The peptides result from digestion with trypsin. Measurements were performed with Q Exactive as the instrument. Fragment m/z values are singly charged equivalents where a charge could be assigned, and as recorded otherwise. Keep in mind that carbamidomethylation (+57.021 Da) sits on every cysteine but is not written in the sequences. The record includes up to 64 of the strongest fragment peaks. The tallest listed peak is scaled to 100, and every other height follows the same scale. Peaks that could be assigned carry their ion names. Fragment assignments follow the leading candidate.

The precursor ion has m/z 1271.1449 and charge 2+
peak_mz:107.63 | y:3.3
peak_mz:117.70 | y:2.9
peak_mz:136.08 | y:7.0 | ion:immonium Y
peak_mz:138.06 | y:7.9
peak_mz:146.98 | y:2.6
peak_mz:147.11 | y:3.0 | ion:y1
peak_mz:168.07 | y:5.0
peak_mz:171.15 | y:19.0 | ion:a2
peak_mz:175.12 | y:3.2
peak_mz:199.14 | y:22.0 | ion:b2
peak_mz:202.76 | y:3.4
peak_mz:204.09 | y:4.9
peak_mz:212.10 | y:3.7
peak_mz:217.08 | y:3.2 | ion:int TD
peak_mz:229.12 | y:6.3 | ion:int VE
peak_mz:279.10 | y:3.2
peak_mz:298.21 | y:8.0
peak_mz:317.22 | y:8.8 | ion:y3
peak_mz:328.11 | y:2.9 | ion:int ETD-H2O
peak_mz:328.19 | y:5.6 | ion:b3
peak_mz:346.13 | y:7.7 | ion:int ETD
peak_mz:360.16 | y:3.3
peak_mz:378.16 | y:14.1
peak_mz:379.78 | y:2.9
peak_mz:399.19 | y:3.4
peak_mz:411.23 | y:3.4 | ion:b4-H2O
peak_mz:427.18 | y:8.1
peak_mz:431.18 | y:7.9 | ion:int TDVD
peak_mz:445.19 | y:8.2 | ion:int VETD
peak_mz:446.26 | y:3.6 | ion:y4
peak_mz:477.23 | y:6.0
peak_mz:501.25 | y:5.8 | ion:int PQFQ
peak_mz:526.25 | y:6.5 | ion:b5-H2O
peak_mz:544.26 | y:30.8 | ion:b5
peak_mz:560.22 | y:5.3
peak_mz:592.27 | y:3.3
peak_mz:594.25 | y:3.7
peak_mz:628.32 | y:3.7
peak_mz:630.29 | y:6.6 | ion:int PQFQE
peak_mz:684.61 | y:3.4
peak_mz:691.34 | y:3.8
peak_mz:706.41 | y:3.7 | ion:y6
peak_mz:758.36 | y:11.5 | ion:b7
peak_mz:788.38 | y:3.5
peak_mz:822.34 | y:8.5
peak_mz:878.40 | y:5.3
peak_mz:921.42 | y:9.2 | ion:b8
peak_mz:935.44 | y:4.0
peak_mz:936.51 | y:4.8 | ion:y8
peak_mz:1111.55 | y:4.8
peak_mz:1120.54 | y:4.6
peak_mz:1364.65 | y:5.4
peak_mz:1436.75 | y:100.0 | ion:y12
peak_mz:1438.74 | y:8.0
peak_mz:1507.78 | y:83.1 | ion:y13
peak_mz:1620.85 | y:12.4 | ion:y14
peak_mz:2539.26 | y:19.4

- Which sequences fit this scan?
  1. VVETDVDYIAPQFQETFIEGLK - 99%

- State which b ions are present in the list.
  b2, b3, b5, b7 and b8.

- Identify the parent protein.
  Nodulin-like domain-containing protein (Tb07.10C21.10, Q582K9), residues 330 to 351; it is shared, with other genes numbering 1.

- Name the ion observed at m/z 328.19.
  Peak m/z 328.19 -> b3: the first 3 residues (VVE), charge 1+.

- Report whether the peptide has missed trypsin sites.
  There are none.